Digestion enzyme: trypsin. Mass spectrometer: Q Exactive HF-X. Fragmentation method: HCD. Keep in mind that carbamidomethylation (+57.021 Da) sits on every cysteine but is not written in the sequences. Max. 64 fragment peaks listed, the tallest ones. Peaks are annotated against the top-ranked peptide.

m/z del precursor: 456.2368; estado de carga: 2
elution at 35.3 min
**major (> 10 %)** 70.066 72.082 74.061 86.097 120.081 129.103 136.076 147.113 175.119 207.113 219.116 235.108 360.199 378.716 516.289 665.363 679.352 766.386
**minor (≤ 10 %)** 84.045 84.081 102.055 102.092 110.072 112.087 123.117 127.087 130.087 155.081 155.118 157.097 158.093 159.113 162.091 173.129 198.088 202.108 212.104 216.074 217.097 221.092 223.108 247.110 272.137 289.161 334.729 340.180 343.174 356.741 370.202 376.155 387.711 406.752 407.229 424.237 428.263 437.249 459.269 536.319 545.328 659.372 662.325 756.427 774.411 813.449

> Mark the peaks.
175.119 y1; 437.249 y3; 536.319 y4; 665.363 y5; 247.110 b2; 376.155 b3; 158.093 y1-NH3; 219.116 a2; 424.237 p-CH4SO^2; 72.082 Imm-V; 84.045 Imm-E-H2O; 102.055 Imm-E; 112.087 Imm-R-NH3; 136.076 Imm-Y

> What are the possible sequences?
M(ox)VEVYVR - high
Apparently also in the isolation window: FSYGVANR/2 at m/z 457.23, with 235.108 b2; 289.161 y2; 360.199 y3; 459.269 y4; 516.289 y5; 679.352 y6; 766.386 y7